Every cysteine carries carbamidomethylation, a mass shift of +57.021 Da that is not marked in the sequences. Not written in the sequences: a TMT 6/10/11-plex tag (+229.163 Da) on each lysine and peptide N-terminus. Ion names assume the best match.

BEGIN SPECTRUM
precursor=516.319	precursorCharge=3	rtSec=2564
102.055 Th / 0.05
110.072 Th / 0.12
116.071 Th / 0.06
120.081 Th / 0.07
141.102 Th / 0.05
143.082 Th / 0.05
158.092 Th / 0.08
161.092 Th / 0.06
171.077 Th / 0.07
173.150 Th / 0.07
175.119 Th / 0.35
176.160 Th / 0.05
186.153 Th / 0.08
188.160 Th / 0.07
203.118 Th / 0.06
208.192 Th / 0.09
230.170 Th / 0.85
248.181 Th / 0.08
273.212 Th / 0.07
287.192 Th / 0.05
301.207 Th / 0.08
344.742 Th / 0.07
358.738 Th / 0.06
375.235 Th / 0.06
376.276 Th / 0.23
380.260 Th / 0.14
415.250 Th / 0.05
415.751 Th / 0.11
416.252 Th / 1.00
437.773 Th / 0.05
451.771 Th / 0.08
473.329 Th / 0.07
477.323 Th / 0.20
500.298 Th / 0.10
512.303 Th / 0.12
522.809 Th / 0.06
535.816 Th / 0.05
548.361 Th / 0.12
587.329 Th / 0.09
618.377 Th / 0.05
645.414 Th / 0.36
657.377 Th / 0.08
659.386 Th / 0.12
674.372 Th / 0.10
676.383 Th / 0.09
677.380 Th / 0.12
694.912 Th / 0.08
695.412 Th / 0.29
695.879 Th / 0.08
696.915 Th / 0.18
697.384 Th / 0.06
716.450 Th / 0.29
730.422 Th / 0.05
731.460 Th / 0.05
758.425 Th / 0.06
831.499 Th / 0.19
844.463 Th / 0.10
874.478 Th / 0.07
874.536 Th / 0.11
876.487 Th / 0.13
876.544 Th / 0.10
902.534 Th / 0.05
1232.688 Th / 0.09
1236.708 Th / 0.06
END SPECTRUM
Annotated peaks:
376.28: y1 +K
477.32: y2 +T
548.36: y3 +A
645.41: y4 +P
716.45: y5 +A
358.74: b2(2+) +KE
831.50: b3 +D
416.25: b3(2+)
902.53: b4 +A
451.77: b4(2+)
500.30: b5(2+) +P
535.82: b6(2+) +A
874.54: a4
102.06: Imm-E
230.17: cleaved tag
Possible peptides:
1. KEDAPATK	0.99
Modified residues: only the fixed ones | Calculated monoisotopic mass: 1545.9335 Da | Share of listed intensity explained: 46% | Cleavages seen: 6 of 7 | Source protein: Nuclear pore complex protein Nup153 (Nup153, E9Q3G8) | Residues: 1061-1068 | Taxon: Mus musculus | Measured neutral mass: 1545.935 Da | Residues the ladder does not order: K1-E2

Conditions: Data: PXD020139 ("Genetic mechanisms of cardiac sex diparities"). The sample was sourced from Mus musculus. The sample: material: heart; mixed conditions: sexes and strains or genotypes in one TMT set; fraction: 3. Protease: trypsin. Run on Q Exactive HF, fragmented with HCD.